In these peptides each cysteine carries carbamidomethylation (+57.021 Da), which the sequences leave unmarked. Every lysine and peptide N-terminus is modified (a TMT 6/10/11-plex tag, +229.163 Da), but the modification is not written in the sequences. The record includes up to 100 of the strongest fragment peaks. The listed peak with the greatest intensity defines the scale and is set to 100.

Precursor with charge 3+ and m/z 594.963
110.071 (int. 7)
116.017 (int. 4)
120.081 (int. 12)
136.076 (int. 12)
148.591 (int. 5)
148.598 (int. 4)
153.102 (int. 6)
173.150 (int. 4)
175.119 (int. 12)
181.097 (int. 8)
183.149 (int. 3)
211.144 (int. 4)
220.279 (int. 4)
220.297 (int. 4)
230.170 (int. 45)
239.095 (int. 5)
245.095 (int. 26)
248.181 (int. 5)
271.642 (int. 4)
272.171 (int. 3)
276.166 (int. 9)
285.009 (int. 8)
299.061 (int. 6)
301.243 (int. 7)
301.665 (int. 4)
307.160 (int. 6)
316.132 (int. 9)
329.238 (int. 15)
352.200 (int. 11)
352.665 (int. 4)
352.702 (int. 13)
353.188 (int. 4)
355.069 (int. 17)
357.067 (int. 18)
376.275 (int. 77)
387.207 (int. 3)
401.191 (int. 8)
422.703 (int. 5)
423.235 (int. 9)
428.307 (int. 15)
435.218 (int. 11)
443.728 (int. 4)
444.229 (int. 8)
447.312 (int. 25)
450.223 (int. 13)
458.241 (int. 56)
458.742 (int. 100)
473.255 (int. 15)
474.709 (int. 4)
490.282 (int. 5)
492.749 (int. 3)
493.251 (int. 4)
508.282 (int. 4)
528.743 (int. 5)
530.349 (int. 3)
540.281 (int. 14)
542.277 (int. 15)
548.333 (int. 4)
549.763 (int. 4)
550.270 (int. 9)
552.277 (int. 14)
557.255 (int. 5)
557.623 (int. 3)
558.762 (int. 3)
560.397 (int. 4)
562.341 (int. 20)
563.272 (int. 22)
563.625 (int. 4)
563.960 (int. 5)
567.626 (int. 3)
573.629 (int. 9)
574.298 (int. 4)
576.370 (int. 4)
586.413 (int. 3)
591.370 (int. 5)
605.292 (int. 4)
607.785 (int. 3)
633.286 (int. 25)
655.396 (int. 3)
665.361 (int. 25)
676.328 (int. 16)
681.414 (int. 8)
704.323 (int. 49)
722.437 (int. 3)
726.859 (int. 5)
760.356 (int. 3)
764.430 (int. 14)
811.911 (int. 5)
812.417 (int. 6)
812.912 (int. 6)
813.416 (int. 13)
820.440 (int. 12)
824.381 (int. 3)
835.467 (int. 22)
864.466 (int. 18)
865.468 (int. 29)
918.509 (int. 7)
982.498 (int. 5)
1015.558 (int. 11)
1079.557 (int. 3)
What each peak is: 175.119 [y1], 276.166 [y2], 423.235 [y3], 552.277 [y4], 665.361 [y5], 764.430 [y6], 835.467 [y7], 982.498 [y8], 1079.557 [y9], 540.281 [y9 2+], 473.255 [b3], 633.286 [b4], 704.323 [b5], 918.509 [y8-CH4SO], 1015.558 [y9-CH4SO], 508.282 [y9-CH4SO 2+], 605.292 [a4], 676.328 [a5], 573.629 [prec-CH4SO 3+], 316.132 [APM(+15.99) internal], 120.081 [F immonium], 230.170 [tag ion]
Best candidate: AGDCAPM(+15.99)AVIEFTR
How sure: 0.99
Formula: C73[13C]4H124N19[15N]O24S2 | Calculated monoisotopic mass: 1781.8643 Da | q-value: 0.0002 | Protein: Large ribosomal subunit protein bL17 (rplQ, A0ABX6NBQ7) | Protein's organism: Oceanidesulfovibrio marinus | Order not fixed by the main ion series: A1-D3

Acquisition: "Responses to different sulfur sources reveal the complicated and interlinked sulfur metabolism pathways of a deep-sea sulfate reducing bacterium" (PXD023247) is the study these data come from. Sample source (organism): Oceanidesulfovibrio marinus. Sample details: run type: fraction series; strain: CS1; material: cells. The digestion used trypsin. Instrument: Q Exactive Plus, HCD.